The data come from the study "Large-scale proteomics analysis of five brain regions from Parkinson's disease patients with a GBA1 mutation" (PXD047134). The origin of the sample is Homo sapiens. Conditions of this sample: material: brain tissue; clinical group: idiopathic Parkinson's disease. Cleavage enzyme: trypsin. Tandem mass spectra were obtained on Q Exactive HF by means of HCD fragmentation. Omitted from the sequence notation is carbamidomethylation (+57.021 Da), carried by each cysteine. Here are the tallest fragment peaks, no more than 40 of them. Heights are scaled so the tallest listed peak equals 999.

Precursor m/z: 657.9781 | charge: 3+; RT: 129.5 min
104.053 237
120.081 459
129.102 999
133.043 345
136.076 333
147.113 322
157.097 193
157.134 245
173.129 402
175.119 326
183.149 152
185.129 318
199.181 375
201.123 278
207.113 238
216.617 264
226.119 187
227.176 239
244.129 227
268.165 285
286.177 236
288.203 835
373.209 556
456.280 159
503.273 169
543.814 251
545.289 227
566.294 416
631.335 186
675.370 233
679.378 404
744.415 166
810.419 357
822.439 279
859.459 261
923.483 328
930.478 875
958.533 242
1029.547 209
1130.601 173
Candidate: LLATGQEDSSCMLYDIR, probability 90%
Chemical formula: C82H134N22O30S2
Calculated mass: 1970.9078 Da
Error: +2.4 ppm
Matched intensity: 31%
Species: Homo sapiens
Stretches of unproven order: A3-G5, Q6-C11, Y14-D15
Fragment matches: 175.119: y1, 288.203: y2, 566.294: y4, 679.378: y5, 810.419: y6, 227.176: b2, 456.280: b5, 199.181: a2, 104.053: immonium M, 133.043: immonium C(cam), 136.076: immonium Y
Probably mixed in: LATVGELQAAWR/2 at m/z 657.86, with 185.129: b2, 286.177: b3, 503.273: y4, 631.335: y5, 744.415: y6, 930.478: y8, 1029.547: y9, 1130.601: y10